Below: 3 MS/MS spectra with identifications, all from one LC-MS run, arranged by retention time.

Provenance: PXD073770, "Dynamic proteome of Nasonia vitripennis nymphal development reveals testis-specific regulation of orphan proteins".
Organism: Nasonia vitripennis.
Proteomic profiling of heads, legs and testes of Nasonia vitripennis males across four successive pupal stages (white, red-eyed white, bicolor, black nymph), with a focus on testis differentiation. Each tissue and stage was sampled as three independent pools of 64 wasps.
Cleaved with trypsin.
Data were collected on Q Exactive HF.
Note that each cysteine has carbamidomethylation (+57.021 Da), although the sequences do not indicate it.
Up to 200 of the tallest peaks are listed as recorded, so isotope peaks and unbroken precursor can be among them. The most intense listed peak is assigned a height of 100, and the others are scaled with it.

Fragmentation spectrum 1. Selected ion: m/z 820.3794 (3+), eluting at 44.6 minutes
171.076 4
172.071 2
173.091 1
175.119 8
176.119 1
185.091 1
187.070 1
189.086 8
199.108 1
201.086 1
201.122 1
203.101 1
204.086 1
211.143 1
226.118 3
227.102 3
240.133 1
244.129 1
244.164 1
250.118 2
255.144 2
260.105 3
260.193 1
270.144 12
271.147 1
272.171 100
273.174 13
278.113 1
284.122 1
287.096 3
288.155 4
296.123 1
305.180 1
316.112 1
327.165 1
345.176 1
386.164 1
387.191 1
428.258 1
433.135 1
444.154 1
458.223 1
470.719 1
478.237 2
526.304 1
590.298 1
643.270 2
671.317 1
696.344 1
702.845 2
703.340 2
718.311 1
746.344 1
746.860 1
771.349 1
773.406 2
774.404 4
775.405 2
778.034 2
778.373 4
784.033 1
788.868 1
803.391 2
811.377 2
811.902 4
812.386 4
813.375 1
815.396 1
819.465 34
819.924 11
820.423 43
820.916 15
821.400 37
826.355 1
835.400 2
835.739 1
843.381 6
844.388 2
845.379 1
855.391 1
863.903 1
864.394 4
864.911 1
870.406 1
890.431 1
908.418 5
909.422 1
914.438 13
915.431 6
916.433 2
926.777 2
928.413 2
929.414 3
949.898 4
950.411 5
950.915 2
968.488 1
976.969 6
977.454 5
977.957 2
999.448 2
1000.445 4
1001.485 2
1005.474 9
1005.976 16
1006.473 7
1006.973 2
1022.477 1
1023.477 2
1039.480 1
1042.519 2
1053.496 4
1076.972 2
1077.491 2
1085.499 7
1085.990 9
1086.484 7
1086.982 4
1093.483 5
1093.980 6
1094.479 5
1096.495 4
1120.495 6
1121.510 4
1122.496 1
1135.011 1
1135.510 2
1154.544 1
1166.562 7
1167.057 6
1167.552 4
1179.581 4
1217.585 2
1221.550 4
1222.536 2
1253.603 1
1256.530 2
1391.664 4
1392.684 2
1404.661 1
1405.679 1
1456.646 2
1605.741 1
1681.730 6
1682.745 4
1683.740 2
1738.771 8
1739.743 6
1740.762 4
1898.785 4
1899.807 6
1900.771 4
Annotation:
* 175.119 = y1
* 272.171 = y2
* 387.191 = y3
* 914.438 = y8
* 1042.519 = y9
* 1179.581 = y10
* 590.298 = y10++
* 1391.664 = y12
* 696.344 = y12++
* 746.860 = y13++
* 863.903 = y15++
* 976.969 = y17++
* 1005.474 = y18++
* 1085.499 = y19++
* 1135.011 = y20++
* 189.086 = b2
* 288.155 = b3
* 1093.483 = b20++
* 255.144 = y2-NH3
* 811.377 = y14-H2O++
* 855.391 = y15-NH3++
* 1076.972 = y19-NH3++
* 171.076 = b2-H2O
* 270.144 = b3-H2O
* 187.070 = int(GE)
* 199.108 = int(TP)
* 201.122 = int(TV)
* 211.143 = int(PI)
* 227.102 = int(PE)
* 260.105 = int(VC)
* 284.122 = int(GPE)
* 433.135 = int(MGED)
* 444.154 = int(CGPE)
* 478.237 = int(PDHK)
* 643.270 = int(PIMGED)
* 271.147 = b3-H2O isotope
* 273.174 = y2 isotope
* 1005.976 = y18++ isotope
* 1006.473 = y18++ 2nd isotope
* 1006.973 = y18++ 3rd isotope
* 1093.980 = b20++ isotope
* 1094.479 = b20++ 2nd isotope
* 1135.510 = y20++ isotope
Proposed peptides:
#1 STVCGPESFTPDHKPIMGEDPR isolated at M+2, 99%

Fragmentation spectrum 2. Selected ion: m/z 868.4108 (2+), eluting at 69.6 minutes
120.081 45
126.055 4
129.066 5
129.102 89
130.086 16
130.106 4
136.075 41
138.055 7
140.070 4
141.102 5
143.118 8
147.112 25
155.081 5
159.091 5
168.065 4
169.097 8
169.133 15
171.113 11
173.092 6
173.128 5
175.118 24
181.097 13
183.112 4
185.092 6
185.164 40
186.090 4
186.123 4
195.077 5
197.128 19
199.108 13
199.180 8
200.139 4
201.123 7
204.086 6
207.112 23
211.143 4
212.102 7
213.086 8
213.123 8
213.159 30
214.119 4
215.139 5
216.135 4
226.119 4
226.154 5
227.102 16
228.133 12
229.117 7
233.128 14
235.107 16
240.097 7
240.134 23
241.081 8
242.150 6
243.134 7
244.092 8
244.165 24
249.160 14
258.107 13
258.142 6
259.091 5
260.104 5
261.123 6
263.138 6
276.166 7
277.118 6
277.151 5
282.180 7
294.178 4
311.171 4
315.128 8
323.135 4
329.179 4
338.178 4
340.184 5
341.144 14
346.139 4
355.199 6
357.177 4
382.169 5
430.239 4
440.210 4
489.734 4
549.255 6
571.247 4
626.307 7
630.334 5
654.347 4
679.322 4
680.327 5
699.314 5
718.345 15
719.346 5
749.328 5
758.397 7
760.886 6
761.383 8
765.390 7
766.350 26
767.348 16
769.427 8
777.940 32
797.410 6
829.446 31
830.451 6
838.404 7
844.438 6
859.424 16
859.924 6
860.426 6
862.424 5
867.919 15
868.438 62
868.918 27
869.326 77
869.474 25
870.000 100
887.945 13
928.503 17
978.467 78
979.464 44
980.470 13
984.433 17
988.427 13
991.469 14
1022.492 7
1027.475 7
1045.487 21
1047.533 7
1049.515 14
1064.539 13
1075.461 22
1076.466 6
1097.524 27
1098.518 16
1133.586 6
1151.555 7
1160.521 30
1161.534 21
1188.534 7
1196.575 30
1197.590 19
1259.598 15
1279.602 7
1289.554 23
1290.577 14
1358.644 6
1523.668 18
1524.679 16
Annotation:
* 175.118 = y1
* 338.178 = y2
* 859.424 = y7
* 1045.487 = y9
* 1160.521 = y10
* 1289.554 = y11
* 1523.668 = y13
* 213.159 = b2
* 1027.475 = y9-H2O
* 282.180 = b3-H2O
* 185.164 = a2
* 120.081 = imm F
* 136.075 = imm Y
* 860.426 = y7 isotope
* 1161.534 = y10 isotope
* 1524.679 = y13 isotope
Proposed peptides:
#1 IVSFEN[+0.9840]GESTYGLYR, 85%
Error: -1.7 ppm

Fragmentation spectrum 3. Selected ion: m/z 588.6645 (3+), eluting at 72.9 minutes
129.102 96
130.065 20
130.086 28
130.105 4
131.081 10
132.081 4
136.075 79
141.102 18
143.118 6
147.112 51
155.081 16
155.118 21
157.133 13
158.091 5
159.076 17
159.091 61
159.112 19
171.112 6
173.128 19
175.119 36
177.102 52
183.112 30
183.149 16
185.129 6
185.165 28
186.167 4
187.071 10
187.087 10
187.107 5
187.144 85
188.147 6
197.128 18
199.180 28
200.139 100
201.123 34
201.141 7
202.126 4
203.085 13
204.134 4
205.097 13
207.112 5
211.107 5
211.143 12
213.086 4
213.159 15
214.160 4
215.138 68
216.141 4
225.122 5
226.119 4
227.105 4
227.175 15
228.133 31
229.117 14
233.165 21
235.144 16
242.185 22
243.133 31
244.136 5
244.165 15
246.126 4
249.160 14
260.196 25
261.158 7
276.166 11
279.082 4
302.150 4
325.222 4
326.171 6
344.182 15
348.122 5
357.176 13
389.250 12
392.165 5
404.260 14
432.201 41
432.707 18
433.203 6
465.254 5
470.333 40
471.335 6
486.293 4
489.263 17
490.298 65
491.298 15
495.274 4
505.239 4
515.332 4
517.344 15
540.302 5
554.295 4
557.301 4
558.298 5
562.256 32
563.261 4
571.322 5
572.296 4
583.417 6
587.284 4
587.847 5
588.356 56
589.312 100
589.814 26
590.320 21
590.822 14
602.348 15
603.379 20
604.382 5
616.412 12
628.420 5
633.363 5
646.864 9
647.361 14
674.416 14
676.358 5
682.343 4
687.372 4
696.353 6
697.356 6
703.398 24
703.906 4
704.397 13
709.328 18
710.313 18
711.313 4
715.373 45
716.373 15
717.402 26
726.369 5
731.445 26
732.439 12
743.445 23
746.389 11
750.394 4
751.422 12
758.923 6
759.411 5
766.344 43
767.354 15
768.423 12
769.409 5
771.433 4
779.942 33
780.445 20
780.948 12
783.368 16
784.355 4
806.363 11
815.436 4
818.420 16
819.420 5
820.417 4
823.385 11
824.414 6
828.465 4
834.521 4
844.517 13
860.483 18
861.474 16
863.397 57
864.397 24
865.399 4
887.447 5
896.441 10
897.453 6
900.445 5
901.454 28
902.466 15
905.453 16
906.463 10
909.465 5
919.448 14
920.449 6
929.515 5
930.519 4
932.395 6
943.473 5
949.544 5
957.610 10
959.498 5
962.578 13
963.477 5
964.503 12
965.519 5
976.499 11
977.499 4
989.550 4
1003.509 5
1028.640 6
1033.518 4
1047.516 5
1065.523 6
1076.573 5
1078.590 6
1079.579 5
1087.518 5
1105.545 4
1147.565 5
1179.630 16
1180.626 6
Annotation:
* 147.112 = y1
* 260.196 = y2
* 187.144 = y3++
* 470.333 = y4
* 583.417 = y5
* 834.521 = y7
* 949.544 = y8
* 1078.590 = y9
* 1179.630 = y10
* 646.864 = y11++
* 703.398 = y12++
* 228.133 = b2
* 357.176 = b3
* 129.102 = y1-H2O
* 130.086 = y1-NH3
* 242.185 = y2-H2O
* 758.923 = y13-H2O++
* 759.411 = y13-NH3++
* 211.107 = b2-NH3
* 200.139 = a2
* 130.105 = y1-H2O isotope
* 201.141 = a2 isotope
* 471.335 = y4 isotope
* 647.361 = y11++ isotope
* 1180.626 = y10 isotope
Proposed peptides:
#1 NIELLTEDNHLPIIK isolated at M+2, 99%